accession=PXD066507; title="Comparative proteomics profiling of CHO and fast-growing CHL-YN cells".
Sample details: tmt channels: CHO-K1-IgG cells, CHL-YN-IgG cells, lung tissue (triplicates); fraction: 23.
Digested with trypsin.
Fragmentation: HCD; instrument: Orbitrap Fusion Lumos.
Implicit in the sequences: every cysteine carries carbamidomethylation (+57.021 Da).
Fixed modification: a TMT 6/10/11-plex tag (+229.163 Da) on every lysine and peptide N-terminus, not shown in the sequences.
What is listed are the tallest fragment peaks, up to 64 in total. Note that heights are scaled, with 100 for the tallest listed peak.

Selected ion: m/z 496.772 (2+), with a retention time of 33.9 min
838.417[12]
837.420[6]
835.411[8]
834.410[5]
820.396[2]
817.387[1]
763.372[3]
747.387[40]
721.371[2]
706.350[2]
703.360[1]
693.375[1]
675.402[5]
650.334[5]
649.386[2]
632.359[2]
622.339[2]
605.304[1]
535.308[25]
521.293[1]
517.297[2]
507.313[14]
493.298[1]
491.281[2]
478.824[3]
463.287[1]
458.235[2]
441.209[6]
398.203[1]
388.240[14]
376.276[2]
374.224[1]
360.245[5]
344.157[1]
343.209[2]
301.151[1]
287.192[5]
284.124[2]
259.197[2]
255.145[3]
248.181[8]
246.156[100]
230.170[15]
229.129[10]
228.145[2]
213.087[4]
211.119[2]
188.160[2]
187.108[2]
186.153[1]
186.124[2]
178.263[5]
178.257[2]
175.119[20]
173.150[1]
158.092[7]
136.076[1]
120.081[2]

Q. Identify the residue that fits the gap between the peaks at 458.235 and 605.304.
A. The gap equals 147.069 and corresponds to phenylalanine (F), which has a residue mass of 147.068.

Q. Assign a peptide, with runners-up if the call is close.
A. GTFPDAR (confidence 99%)

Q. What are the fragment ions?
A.
| m/z | ion |
|---|---|
| 120.08 | imm F |
| 158.09 | y1-NH3 |
| 175.12 | y1 |
| 213.09 | int(PD) |
| 228.15 | y2-H2O |
| 229.13 | y2-NH3 |
| 230.17 | intact tag |
| 246.16 | y2 |
| 259.20 | a1 |
| 284.12 | int(PDA) |
| 287.19 | b1 |
| 344.16 | y3-NH3 |
| 360.25 | a2 |
| 388.24 | b2 |
| 441.21 | y4-NH3 |
| 458.24 | y4 |
| 507.31 | a3 |
| 517.30 | b3-H2O |
| 535.31 | b3 |
| 605.30 | y5 |
| 632.36 | b4 |
| 706.35 | y6 |
| 747.39 | b5 |

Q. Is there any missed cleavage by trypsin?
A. No missed sites.

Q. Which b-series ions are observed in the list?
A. b1, b2, b3, b4 and b5.

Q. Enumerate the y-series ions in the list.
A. y1, y2, y4, y5 and y6.